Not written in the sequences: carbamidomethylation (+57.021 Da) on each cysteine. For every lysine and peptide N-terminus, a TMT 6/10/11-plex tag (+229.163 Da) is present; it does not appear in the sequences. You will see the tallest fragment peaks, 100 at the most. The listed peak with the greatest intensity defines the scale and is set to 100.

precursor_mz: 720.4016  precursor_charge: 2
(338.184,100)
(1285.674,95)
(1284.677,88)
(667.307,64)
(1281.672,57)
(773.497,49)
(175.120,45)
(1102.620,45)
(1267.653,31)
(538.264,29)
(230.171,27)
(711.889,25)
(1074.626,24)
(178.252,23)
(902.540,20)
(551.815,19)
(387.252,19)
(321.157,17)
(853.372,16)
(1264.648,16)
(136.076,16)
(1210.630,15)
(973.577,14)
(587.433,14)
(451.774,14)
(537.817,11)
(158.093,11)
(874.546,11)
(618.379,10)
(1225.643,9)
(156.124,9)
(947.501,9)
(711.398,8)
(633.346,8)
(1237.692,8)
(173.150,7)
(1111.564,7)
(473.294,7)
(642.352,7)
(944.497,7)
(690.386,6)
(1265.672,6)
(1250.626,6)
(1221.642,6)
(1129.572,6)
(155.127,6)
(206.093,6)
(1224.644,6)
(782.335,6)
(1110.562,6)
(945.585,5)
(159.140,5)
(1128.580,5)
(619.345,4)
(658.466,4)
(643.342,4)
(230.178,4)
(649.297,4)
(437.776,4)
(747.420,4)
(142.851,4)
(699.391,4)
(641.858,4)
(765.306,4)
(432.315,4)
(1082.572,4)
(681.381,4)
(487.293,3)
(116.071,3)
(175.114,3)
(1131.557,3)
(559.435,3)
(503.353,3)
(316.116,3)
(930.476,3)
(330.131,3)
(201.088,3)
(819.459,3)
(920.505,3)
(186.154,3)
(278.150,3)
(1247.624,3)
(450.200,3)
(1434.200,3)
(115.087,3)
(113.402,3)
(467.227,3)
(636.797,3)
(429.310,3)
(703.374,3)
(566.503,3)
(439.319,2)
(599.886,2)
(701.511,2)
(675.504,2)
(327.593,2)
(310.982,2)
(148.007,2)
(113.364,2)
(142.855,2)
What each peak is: 175.12 (y1); 338.18 (y2); 467.23 (y3); 538.26 (y4); 667.31 (y5); 782.34 (y6); 853.37 (y7); 587.43 (b1); 658.47 (b2); 773.50 (b3); 902.54 (b4); 451.77 (b4^2); 973.58 (b5); 487.29 (b5^2); 1102.62 (b6); 551.82 (b6^2); 633.35 (b7^2); 158.09 (y1-NH3); 321.16 (y2-NH3); 450.20 (y3-NH3); 649.30 (y5-H2O); 765.31 (y6-NH3); 559.44 (a1); 874.55 (a4); 945.59 (a5); 1074.63 (a6); 711.40 (precursor-H2O^2); 711.89 (precursor-NH3^2); 201.09 (EA internal); 316.12 (ADE internal); 330.13 (EAE internal); 136.08 (Imm-Y); 230.17 (tag ion)
Putative peptide: KADEAEYR
ID confidence: 99%
Modified residues: only the fixed ones
Calculated monoisotopic mass: 1438.7822 Da
Error: +4.5 ppm
Intensity explained: 50%
Bond coverage: 7 of 7
Protein match: Methyltransferase type 11 (Dhaf_0334, B8G0Y2)
Position in protein: 165-172
Protein's organism: Desulfitobacterium hafniense

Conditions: The sample was prepared from Desulfitobacterium hafniense DCB-2. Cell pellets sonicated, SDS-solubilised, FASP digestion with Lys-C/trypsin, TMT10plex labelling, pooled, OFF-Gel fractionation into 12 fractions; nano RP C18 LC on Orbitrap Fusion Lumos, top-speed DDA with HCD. Sample conditions: strain: DCB-2; material: cells; extract: OFF-Gel peptide fraction; fraction: 03. The protease used was trypsin. Tandem mass spectra were obtained on Orbitrap Fusion Lumos by means of HCD fragmentation.